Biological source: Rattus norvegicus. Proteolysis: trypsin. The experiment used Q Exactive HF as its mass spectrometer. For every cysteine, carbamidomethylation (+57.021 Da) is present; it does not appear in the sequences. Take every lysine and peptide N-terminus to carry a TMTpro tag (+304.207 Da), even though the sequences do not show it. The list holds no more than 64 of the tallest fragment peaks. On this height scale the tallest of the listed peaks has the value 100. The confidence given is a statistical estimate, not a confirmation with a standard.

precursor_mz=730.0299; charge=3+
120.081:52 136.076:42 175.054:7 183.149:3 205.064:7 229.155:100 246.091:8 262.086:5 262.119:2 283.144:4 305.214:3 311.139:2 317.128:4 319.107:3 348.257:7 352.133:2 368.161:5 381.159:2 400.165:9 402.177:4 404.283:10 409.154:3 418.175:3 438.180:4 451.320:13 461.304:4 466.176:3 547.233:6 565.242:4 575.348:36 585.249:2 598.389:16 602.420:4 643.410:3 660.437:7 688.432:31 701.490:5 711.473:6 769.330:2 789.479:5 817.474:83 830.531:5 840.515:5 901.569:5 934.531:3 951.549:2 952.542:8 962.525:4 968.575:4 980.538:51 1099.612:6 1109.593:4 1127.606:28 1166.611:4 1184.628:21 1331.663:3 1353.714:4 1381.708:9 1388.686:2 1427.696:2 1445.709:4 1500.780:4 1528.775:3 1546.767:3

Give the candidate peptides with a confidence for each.
VGNIEYFGM[Oxidation]GGFYGFPL
Certainty: high, 99%

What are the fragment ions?
229.155 = y2; 817.474 = b5; 120.081 = Imm-F; 980.538 = b6; 136.076 = Imm-Y; 575.348 = b3; 688.432 = b4; 1127.606 = b7; 1184.628 = b8; 404.283 = b1; 1381.708 = b11-CH4SO; 952.542 = a6; 205.064 = GM[Oxidation] internal; 660.437 = a4; 1099.612 = a7; 789.479 = a5; 368.161 = YFG internal; 262.086 = GM[Oxidation]G internal; 283.144 = YF-CO internal; 1166.611 = b8-H2O; 1109.593 = b7-H2O; 461.304 = b2; 962.525 = b6-H2O; 1445.709 = b11; 319.107 = GM[Oxidation]GG internal; 1528.775 = b12-CH4SO; 1331.663 = b9; 305.214 = tag ion; 409.154 = FGM[Oxidation]G internal; 352.133 = FGM[Oxidation] internal; 311.139 = YF internal; 1427.696 = b11-H2O; 1388.686 = b10; 262.119 = GGF internal